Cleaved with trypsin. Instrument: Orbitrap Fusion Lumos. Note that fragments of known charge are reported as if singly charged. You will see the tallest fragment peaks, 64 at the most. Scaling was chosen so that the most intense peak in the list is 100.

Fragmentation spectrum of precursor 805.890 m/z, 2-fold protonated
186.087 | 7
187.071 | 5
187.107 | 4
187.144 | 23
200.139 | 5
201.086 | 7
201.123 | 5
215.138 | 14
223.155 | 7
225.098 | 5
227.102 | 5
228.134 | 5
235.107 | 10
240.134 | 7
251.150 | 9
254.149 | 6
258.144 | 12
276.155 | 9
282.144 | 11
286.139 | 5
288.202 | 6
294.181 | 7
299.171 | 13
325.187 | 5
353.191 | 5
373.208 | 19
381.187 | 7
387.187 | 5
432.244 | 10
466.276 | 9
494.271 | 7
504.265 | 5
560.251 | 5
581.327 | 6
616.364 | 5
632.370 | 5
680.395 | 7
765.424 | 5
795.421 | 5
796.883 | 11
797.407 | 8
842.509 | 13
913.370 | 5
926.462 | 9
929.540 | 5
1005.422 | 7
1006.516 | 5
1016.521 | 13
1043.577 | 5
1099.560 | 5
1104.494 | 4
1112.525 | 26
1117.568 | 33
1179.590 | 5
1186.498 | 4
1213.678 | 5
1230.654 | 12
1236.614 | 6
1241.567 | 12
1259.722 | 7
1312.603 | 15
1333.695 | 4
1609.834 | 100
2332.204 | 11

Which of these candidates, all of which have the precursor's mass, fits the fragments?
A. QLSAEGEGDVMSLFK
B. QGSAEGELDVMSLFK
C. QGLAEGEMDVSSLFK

Final answer: C, QGLAEGEMDVSSLFK. Count the b and y ions that match: 1 for A, 2 for B and 10 for C.

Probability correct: 0.99
Peak assignments:
y2 +FK 294.181
y5 +SSL 581.327
y6 +V 680.395
y7 +D 795.421
y8 +M 926.462
y10 +GE 1112.525
y11 +E 1241.567
y12 +A 1312.603
b2 +QG 186.087
b3 +L 299.171
b3-NH3 282.144
b9-H2O 913.370
b12-H2O 1186.498
prec-H2O(2+) 796.883